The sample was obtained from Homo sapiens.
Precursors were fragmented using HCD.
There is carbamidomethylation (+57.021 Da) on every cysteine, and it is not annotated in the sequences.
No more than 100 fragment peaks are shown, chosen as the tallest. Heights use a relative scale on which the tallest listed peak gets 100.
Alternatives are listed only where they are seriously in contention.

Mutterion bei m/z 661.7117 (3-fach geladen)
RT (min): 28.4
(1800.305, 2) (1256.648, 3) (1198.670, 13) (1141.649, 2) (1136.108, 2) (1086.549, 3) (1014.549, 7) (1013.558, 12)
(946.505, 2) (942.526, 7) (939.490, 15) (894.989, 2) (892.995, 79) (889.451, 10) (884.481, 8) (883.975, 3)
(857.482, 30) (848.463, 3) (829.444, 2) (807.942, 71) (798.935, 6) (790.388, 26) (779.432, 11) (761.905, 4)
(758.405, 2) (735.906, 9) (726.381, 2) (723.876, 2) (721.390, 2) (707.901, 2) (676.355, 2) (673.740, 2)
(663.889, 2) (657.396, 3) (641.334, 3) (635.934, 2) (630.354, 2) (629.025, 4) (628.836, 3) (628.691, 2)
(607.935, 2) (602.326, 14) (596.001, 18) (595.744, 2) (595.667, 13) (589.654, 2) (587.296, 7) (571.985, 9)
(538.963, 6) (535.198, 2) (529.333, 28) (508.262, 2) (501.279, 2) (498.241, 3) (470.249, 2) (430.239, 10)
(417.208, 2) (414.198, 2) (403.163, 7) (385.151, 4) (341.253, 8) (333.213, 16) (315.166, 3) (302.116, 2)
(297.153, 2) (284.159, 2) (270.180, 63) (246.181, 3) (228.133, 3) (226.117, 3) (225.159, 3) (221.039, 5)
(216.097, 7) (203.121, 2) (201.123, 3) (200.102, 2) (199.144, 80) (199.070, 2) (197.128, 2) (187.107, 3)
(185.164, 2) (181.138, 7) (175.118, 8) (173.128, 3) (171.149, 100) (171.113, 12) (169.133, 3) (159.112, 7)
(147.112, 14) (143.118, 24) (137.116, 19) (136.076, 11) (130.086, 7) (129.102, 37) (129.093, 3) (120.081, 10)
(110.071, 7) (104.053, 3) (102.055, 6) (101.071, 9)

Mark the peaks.
101.071 → imm(Q)
102.055 → imm(E)
129.102 → y1-H2O+
130.086 → y1-NH3+
143.118 → internal VA-CO
147.112 → y1+
159.112 → internal VS-CO
169.133 → internal PV-CO
171.113 → internal VA
171.149 → a2+
187.107 → internal VS
197.128 → internal PV
199.144 → b2+
226.117 → internal QP
228.133 → internal AVG
246.181 → y2+
270.180 → b3+
284.159 → internal PVS
315.166 → internal AVGS
333.213 → y3+
529.333 → y5+
571.985 → y18+++
595.667 → y19+++
596.001 → y19+++ isotope
628.691 → y20+++
629.025 → y20+++ isotope
657.396 → y6+
663.889 → y13++
735.906 → y15++
779.432 → y16++
798.935 → y17-H2O++
807.942 → y17++
848.463 → y18-H2O++
857.482 → y18++
884.481 → y19-NH3++
892.995 → y19++
942.526 → y20++
1013.558 → y10+
1141.649 → y11+
1198.670 → y12+

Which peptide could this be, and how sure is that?
1) VVAVGSGSKGKGGEIQPVSVK (firm)